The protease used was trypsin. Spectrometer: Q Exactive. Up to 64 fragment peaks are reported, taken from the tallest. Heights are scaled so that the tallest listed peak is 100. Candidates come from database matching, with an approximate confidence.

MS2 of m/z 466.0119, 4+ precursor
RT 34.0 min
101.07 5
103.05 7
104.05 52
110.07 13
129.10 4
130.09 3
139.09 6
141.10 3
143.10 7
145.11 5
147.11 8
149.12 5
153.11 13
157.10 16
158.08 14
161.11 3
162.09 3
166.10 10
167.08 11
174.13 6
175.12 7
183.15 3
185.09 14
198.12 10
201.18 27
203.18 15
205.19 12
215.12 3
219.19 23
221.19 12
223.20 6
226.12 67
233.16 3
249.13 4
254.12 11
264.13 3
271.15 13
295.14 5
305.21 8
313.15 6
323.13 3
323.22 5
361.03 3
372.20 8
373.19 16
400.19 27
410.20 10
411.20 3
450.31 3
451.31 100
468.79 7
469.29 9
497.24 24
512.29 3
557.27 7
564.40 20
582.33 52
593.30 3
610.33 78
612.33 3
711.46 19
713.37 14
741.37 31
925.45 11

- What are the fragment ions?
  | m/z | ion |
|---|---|
| 451.31 | y1 +K[iTRAQ8plex] |
| 564.40 | y2 +I |
| 711.46 | y3 +F |
| 468.79 | y5^2 +PQ |
| 271.15 | b2 +NR |
| 400.19 | b3 +E |
| 497.24 | b4 +P |
| 249.13 | b4^2 |
| 610.33 | b5 +L |
| 741.37 | b6 +M |
| 925.45 | b8 +PS |
| 254.12 | b2-17 |
| 593.30 | b5-17 |
| 411.20 | b7-17^2 |
| 372.20 | a3 |
| 582.33 | a5 |
| 713.37 | a6 |
| 157.10 | int PS-28 |
| 167.08 | int PS-18 |
| 185.09 | int PS |
| 198.12 | int PQ-28 |
| 226.12 | int PQ |
| 295.14 | int SPQ-18 |
| 313.15 | int SPQ |
| 373.19 | int PQF |
| 410.20 | int PSPQ |
| 557.27 | int PSPQF |
| 101.07 | imm(Q) |
| 104.05 | imm(M) |

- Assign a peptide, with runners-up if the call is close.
  NREPLMPSPQFIK[iTRAQ8plex] (near certain, 99%)

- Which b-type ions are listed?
  b2, b3, b4, b5, b6 and b8.

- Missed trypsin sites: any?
  1 missed, following R2.

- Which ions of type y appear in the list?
  y1, y2, y3 and y5.